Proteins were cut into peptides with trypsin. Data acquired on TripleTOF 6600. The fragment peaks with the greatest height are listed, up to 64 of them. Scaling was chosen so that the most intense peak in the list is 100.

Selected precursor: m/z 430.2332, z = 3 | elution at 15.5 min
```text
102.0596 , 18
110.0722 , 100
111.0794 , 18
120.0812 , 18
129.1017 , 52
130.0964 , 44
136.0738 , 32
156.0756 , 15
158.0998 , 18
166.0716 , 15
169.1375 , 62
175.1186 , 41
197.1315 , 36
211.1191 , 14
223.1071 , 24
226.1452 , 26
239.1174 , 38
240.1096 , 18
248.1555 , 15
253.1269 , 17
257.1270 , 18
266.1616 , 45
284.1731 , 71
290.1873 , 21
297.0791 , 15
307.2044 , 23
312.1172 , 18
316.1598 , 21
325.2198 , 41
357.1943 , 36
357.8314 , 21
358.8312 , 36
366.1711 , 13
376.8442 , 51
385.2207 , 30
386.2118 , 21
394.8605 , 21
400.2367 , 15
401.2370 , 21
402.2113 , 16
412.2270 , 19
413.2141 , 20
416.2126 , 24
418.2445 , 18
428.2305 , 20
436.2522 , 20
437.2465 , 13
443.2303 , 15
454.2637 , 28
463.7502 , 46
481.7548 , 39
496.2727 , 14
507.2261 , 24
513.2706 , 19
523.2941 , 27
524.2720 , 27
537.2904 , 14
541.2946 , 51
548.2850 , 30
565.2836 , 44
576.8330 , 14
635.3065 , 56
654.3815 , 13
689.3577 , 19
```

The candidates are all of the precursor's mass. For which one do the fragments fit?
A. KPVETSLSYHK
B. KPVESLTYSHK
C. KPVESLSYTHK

C, i.e. KPVESLSYTHK.

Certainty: 0.99
Matched peaks:
- immonium H, 110.07
- y1-H2O, 129.10
- immonium Y, 136.07
- y2-H2O, 266.16
- y2, 284.17
- b3, 325.22
- y3, 385.22
- b4-H2O, 436.25
- b4-NH3, 437.25
- b4, 454.26
- b5-H2O, 523.29
- b5-NH3, 524.27
- b5, 541.29
- y4, 548.29
- y5, 635.31
- b6, 654.38